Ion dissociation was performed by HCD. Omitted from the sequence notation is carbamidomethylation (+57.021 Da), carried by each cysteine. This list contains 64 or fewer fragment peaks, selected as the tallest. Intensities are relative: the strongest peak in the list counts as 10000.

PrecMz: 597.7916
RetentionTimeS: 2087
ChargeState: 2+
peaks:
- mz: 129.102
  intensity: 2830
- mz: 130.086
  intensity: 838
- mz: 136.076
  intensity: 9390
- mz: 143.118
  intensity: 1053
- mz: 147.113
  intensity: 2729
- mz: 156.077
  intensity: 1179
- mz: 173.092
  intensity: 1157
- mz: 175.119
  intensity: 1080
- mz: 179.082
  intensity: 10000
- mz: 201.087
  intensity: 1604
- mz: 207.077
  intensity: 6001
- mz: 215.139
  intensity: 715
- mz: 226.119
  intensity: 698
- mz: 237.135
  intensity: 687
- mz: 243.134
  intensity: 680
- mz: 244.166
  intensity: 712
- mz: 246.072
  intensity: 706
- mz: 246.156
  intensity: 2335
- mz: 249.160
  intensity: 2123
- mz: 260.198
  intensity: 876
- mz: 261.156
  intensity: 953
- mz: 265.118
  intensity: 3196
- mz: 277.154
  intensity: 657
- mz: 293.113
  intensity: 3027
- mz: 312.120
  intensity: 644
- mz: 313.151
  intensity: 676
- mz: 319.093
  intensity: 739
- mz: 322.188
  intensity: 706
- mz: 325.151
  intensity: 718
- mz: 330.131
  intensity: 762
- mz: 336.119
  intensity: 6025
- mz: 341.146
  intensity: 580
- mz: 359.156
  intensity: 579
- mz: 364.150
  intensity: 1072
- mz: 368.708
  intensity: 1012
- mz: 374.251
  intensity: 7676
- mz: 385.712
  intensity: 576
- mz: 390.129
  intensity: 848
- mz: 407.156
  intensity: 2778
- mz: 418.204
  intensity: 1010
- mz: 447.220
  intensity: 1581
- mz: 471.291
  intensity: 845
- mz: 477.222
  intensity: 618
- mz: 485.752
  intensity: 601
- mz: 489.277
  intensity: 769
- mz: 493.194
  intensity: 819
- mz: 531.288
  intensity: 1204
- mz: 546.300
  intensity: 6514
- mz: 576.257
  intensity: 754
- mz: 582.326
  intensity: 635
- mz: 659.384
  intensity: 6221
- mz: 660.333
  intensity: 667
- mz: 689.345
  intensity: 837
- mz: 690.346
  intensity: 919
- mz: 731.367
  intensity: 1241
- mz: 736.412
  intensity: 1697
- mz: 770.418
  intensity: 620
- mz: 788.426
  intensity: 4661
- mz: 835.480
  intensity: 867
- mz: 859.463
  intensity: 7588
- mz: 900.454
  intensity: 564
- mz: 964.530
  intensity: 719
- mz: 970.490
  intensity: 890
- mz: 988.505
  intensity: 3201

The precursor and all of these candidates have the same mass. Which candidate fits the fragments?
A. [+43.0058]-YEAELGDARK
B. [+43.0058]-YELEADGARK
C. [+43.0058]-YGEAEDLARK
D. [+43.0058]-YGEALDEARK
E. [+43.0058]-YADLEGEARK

Best fit: A
For the b and y ions, the match counts are 11 for A, 7 for B, 4 for C, 4 for D and 5 for E.

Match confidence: near certain, 99%
Identified fragments: 179.082 (a1+); 136.076 (immonium Y); 374.251 (y3+); 859.463 (y8+); 546.300 (y5+); 659.384 (y6+); 336.119 (b2+); 207.077 (b1+); 788.426 (y7+); 988.505 (y9+); 129.102 (y1-H2O+); 407.156 (b3+); 147.113 (y1+); 201.087 (int EA); 173.092 (int EA-CO); 970.490 (y9-H2O+); 130.086 (y1-NH3+); 489.277 (y4+); 330.131 (int EAE); 215.139 (int EL-CO); 243.134 (int EL); 312.120 (int EAE-H2O); 770.418 (y7-H2O+); 485.752 (y9-H2O++); 385.712 (y7-H2O++)